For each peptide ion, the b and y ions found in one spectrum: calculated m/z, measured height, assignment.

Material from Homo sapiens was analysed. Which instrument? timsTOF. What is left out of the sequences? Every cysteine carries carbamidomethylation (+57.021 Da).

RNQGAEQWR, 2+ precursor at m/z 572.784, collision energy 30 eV
271.151	267	b2+
361.198	999	y2+
399.210	224	b3+
489.257	379	y3+
527.268	523	b5+
656.311	422	b6+
689.337	358	y5+
746.358	347	y6+
784.370	443	b7+
874.417	475	y7+
988.460	203	y8+

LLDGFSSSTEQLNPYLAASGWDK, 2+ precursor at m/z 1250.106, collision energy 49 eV
227.175	999	b2+
505.241	408	y4+
546.292	408	b5+
592.273	402	y5+
663.310	440	y6+
734.347	214	y7+
847.431	446	y8+
1107.547	245	y10+
1278.621	339	b12+
1462.733	201	y13+
1591.775	251	y14+

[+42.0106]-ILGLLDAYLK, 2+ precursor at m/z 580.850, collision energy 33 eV
260.197	449	y2+
269.186	744	b2+
326.207	449	b3+
423.260	577	y3+
494.297	442	y4+
552.376	490	b5+
609.324	999	y5+
722.408	771	y6+
835.492	516	y7+
892.514	925	y8+
1005.598	255	y9+

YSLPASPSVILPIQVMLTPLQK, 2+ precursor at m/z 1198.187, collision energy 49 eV
275.171	371	y2+
485.308	649	y4+
532.277	342	b5+
586.356	492	y5+
619.309	428	b6+
699.440	392	y6+
830.480	357	y7+
902.462	585	b9+
929.549	328	y8+
1015.546	999	b10+
1057.607	357	y9+
1128.630	371	b11+
1267.744	578	y11+
1380.828	400	y12+

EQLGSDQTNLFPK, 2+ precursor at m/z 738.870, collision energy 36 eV
244.166	900	y2+
258.108	810	b2+
371.193	220	b3+
391.234	726	y3+
428.214	590	b4+
504.318	424	y4+
515.246	999	b5+
618.361	492	y5+
719.409	462	y6+
847.467	348	y7+
962.494	568	y8+
1049.526	870	y9+
1086.506	598	b10+
1106.548	348	y10+
1219.632	613	y11+
1233.575	265	b11+
1330.627	204	b12+

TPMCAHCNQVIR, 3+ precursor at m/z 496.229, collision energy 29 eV
288.203	502	y2+
330.148	371	b3+
387.271	492	y3+
395.205	633	y6++
463.735	763	y7++
499.253	622	y8++
515.330	361	y4+
561.216	272	b5+
579.269	999	y9++
629.373	288	y5+
644.789	450	y10++
693.315	167	y11++
789.404	486	y6+
926.463	570	y7+

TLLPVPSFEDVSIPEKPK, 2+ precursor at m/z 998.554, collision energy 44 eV
244.166	999	y2+
328.223	324	b3+
372.261	376	y3+
425.276	461	b4+
524.344	785	b5+
598.356	333	y5+
621.397	410	b6+
798.472	324	y7+
897.540	888	y8+
984.540	794	b9+
1012.567	572	y9+
1198.635	478	b11+
1472.763	555	y13+
1571.832	384	y14+
1624.847	196	b15+
1668.884	487	y15+

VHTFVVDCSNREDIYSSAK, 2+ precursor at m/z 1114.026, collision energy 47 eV
147.113	201	y1+
338.182	947	b3+
555.277	544	y5+
668.361	619	y6+
683.388	999	b6+
783.388	410	y7+
798.414	515	b7+
1672.775	224	b14+